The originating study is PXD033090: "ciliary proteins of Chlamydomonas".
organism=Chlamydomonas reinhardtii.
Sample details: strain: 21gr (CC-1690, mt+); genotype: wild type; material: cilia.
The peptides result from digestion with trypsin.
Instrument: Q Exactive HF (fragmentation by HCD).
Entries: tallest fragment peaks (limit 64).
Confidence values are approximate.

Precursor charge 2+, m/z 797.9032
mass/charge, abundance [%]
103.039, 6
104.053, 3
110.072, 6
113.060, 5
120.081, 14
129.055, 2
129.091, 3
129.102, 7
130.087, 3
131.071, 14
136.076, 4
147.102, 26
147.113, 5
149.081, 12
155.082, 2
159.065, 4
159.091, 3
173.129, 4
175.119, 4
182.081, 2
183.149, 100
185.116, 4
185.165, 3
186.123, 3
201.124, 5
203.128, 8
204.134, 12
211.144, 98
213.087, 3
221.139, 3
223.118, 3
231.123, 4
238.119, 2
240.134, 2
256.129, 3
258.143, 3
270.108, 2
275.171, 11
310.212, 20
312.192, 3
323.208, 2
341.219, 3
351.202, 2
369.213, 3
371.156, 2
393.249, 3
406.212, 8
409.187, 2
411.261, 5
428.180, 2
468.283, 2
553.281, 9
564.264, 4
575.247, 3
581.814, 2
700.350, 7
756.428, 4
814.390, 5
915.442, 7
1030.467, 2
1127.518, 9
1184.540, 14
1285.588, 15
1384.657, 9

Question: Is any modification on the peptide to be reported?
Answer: The answer is no.

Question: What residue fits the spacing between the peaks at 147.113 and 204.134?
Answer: Taking the difference yields 57.021, in agreement with glycine (G), residue mass 57.021.

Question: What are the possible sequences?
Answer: {"PIVTGPDTNFFMAGK": "almost certain, 99%"}

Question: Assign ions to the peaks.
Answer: 104.053 -> imm(M), 120.081 -> imm(F), 129.102 -> y1-18, 130.087 -> y1-17, 147.113 -> y1, 155.082 -> int. GP, 173.129 -> int. VT-28, 183.149 -> a2, 186.123 -> y2-18, 201.124 -> int. VT, 204.134 -> y2, 211.144 -> b2, 213.087 -> int. PD, 238.119 -> int. TGP-18, 256.129 -> int. TGP, 258.143 -> y3-17, 270.108 -> int. GPD, 275.171 -> y3, 310.212 -> b3, 371.156 -> int. TGPD, 393.249 -> b4-18, 406.212 -> y4, 409.187 -> int. NFF, 411.261 -> b4, 428.180 -> int. PDTN, 468.283 -> b5, 553.281 -> y5, 564.264 -> y10^2, 575.247 -> int. PDTNF, 700.350 -> y6, 814.390 -> y7, 915.442 -> y8, 1030.467 -> y9, 1127.518 -> y10, 1184.540 -> y11, 1285.588 -> y12, 1384.657 -> y13

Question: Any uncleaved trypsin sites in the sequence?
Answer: Zero missed sites.

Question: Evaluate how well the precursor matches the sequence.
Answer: m/z (calc) = 797.9003; error = +3.6 ppm.

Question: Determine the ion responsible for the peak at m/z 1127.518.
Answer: The annotation at m/z 1127.518 is y10, which stands for the last 10 residues (PDTNFFMAGK), charge 1+.